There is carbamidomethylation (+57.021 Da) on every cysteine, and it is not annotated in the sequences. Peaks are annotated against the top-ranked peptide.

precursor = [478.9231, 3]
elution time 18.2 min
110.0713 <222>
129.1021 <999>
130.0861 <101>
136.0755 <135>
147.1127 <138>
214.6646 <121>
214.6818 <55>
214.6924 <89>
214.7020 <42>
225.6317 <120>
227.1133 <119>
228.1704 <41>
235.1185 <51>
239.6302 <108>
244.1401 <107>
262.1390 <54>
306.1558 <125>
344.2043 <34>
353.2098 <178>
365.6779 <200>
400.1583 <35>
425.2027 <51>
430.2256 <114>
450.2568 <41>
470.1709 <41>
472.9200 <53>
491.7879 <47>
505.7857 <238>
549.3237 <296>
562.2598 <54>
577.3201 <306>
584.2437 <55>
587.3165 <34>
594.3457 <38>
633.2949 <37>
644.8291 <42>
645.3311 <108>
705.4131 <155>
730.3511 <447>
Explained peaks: 147.1127 is y1, 262.1390 is y2, 425.2027 is y3, 562.2598 is y4, 633.2949 is y5, 730.3511 is y6, 365.6779 is y6^2, 244.1401 is b2, 239.6302 is b4^2, 577.3201 is b5, 705.4131 is b6, 353.2098 is b6^2, 505.7857 is b9^2, 587.3165 is b10^2, 644.8291 is b11^2, 129.1021 is y1-H2O, 130.0861 is y1-NH3, 227.1133 is b2-NH3, 344.2043 is b6-H2O^2, 549.3237 is a5, 472.9200 is p-H2O^3, 228.1704 is VK internal, 235.1185 is PH internal, 306.1558 is PAH internal, 584.2437 is PAHYD internal, 110.0713 is imm H, 136.0755 is imm Y
Candidate sequences:
1. SRPHVKPAHYDK, 99%
Modified residues: none | Elemental formula: C64H99N21O17 | Monoisotopic mass: 1433.7528 Da | Error: -3.7 ppm | Matched intensity: 84% | Bonds covered: 9 of 11 | Source protein: tRNA-dihydrouridine(47) synthase [NAD(P)(+)]-like (Dus3l, Q91XI1)

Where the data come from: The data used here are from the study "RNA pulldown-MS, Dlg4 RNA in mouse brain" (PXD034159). Sample origin: Mus musculus. Sample details: material: brain lysate; extract: RNA pulldown eluate (biotin elution). The proteins had been digested by trypsin. The mass spectrometer used for acquisition was Q Exactive HF.